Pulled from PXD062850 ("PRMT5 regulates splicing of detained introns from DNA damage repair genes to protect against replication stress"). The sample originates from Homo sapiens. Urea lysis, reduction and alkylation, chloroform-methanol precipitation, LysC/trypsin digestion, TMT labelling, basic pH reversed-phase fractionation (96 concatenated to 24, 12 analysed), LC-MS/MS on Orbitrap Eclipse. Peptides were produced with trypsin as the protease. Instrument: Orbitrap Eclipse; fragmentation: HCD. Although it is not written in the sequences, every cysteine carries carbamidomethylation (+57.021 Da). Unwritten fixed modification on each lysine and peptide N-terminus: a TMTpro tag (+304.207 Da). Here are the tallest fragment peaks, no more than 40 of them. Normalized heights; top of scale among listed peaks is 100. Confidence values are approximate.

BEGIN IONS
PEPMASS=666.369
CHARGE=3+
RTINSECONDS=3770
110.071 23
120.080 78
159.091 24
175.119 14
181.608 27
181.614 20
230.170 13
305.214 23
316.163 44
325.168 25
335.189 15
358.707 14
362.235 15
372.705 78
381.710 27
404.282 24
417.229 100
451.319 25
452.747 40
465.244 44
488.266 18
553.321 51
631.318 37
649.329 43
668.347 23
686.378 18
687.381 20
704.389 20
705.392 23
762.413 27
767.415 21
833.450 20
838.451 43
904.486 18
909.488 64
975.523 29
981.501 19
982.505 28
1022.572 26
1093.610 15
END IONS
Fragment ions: y1 +R at 175.12 | y5 at 553.32 | y6 +N(deam) at 668.35 | y7 +V at 767.42 | y8 +A at 838.45 | y9 +A at 909.49 | y10 +I at 1022.57 | y11 +A at 1093.61 | b1 +C at 465.24 | b3 +PS at 649.33 | b4 +I at 762.41 | b5 +A at 833.45 | b6 +A at 904.49 | b7 +A at 975.52 | b3-H2O at 631.32 | imm H at 110.07 | cleaved tag at 305.21
Best match: CPSIAAAIAAVN(deam)ALHGR
Confidence: 0.99
Modified residues: deamidation on N12; Theoretical neutral mass: 1996.0849 Da; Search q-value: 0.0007; Protein's organism: Homo sapiens; Neutral mass: 1996.085 Da; Residues whose order the peaks leave open: P2-S3, A13-G16